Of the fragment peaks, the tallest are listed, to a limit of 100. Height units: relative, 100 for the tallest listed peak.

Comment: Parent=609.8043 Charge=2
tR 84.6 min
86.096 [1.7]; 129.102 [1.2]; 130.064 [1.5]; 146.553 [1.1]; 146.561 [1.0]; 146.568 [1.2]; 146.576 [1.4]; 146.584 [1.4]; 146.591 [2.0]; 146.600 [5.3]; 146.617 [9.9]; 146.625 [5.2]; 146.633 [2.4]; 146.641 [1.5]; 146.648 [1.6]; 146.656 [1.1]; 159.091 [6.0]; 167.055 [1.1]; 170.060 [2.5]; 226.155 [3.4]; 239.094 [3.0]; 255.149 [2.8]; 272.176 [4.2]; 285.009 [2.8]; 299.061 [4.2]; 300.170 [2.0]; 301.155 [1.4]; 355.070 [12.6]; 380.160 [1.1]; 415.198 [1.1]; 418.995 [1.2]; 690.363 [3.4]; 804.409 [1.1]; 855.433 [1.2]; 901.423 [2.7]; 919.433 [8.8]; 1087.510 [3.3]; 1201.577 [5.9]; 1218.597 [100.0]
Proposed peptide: WLDNPKM[+15.9949]WL (confidence 0.99)
Calculated monoisotopic mass: 1217.5903 Da | Mass error: +3.1 ppm | Intensity explained: 63% | Species: Homo sapiens
Labelled peaks: 86.096 (imm L/I); 159.091 (imm W); 272.176 (a(2)); 300.170 (b(2)); 415.198 (b(3)); 690.363 (y(5)); 804.409 (y(6)); 855.433 (y(7)-CH4SO); 901.423 (b(7)); 919.433 (y(7)); 1087.510 (b(8)); 1218.597 (parent)

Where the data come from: Sample organism: Homo sapiens. The sample: run type: fraction series; strain: SK-N-MC expressing HLA-A*02:01; material: cells; health: Ewing sarcoma; treatment: untreated; extract: HLA class I peptides (bb7.2 immunoprecipitation); fraction: 10. Enzyme field: none; sample not digested. Spectrometer: Orbitrap Fusion.